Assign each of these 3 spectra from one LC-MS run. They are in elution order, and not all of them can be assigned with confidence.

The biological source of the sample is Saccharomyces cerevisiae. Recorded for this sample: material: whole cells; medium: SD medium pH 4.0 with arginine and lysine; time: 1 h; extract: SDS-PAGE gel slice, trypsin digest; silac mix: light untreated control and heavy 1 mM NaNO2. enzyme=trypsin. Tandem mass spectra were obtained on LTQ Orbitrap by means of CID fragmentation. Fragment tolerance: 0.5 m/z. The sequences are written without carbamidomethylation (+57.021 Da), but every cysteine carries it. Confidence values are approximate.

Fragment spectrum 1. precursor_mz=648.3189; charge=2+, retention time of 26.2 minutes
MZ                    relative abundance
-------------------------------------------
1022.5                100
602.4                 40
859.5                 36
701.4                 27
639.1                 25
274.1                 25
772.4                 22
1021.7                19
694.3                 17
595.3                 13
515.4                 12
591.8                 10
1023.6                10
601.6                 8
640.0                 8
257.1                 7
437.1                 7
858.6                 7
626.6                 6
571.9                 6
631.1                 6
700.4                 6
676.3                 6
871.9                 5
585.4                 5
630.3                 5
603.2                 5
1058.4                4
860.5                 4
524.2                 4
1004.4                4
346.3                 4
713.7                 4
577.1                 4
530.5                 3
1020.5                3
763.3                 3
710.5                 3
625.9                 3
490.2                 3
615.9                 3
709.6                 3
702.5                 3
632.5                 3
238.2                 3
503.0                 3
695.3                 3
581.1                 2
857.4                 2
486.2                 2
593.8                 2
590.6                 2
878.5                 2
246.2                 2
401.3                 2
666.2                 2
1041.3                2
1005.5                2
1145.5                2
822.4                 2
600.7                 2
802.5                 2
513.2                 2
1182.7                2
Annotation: 238.2 (y2); 401.3 (y3); 515.4 (y4); 602.4 (y5); 701.4 (y6); 772.4 (y7); 859.5 (y8); 1022.5 (y9); 591.8 (y10²⁺); 274.1 (b2); 437.1 (b3); 524.2 (b4); 595.3 (b5); 694.3 (b6); 1145.5 (b10); 676.3 (b6-H2O); 763.3 (b7-H2O); 246.2 (a2); 639.1 (precursor-H2O²⁺); 603.2 (y5 isotope); 695.3 (b6 isotope); 702.5 (y6 isotope); 860.5 (y8 isotope); 1023.6 (y9 isotope)
Putative peptide: LCYSAVSNYSK[Label:2H(4)] (secure, 99%)

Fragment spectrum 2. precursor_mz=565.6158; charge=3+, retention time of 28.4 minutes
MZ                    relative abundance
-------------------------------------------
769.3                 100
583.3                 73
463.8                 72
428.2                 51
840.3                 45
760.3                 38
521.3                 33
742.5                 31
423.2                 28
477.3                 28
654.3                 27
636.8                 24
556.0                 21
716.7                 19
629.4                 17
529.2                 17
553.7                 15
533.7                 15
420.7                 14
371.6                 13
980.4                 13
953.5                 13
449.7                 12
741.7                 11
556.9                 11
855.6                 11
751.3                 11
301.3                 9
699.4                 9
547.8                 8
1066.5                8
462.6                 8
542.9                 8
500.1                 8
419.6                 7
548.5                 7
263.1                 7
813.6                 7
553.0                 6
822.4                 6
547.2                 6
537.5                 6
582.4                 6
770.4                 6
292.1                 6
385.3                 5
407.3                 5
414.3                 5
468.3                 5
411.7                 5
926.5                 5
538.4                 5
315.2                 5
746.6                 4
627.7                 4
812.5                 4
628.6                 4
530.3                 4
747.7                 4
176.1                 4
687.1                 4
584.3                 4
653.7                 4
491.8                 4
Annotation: -
Putative peptide: unassigned

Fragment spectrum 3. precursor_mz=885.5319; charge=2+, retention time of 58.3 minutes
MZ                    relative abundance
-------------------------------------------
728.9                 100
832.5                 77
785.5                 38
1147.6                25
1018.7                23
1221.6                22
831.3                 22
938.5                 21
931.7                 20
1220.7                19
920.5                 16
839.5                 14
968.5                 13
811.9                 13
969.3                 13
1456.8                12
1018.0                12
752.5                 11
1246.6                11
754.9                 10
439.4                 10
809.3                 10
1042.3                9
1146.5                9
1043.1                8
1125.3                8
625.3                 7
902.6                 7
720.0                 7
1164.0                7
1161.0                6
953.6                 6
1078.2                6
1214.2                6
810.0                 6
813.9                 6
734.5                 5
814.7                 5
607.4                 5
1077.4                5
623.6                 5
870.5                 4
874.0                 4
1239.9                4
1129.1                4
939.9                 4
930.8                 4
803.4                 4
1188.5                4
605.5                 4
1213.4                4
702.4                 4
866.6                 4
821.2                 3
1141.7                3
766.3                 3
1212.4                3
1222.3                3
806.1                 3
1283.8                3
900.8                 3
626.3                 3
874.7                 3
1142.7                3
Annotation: 832.5 (y8); 931.7 (y9); 1018.7 (y10); 1147.6 (y11); 1246.6 (y12); 1456.8 (y14); 728.9 (y14²⁺); 785.5 (y15²⁺); 752.5 (b7); 839.5 (b8); 938.5 (b9); 605.5 (b6-H2O); 734.5 (b7-H2O); 920.5 (b9-H2O)
Putative peptide: TVLPLVESVPEASILAK[Label:2H(4)] (probable, 90%)